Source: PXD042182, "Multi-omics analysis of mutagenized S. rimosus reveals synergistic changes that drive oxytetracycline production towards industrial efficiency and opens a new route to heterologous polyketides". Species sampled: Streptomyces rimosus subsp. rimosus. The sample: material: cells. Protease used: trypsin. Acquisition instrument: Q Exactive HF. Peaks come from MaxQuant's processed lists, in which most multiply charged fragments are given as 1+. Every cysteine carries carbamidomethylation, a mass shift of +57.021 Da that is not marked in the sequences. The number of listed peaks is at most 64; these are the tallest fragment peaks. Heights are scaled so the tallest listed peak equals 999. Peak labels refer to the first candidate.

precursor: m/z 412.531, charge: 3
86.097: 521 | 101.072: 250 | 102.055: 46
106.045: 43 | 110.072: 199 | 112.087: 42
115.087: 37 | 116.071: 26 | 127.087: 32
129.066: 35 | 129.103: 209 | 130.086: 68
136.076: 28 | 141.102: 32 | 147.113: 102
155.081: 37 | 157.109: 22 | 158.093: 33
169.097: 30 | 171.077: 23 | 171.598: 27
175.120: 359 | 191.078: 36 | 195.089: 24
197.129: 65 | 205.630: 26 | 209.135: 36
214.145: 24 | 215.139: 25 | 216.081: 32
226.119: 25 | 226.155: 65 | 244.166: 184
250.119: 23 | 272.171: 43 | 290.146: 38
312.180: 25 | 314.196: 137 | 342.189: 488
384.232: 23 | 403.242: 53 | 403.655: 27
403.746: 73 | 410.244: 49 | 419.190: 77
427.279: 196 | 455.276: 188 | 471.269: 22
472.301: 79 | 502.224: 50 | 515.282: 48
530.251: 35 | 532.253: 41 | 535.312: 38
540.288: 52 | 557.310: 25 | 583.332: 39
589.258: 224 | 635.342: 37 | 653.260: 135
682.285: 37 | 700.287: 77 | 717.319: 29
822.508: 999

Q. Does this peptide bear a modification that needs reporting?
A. Yes. Modification entry: oxidation on M7.

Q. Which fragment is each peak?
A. 175.120: y1, 290.146: y2, 419.190: y3, 653.260: y5, 342.189: b3, 171.598: b3 2+, 455.276: b4, 583.332: b5, 157.109: y1-H2O, 158.093: y1-NH3, 502.224: y4-CH4SO, 589.258: y5-CH4SO, 717.319: y6-CH4SO, 314.196: a3, 427.279: a4, 86.097: immonium L/I, 101.072: immonium Q, 102.055: immonium E, 112.087: immonium R-NH3

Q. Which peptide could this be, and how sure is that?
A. RGQIQSM[Oxidation]EDR - 99%

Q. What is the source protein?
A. Elongation factor G (fusA1, A0ABY3Z3I9), residues 640 to 649.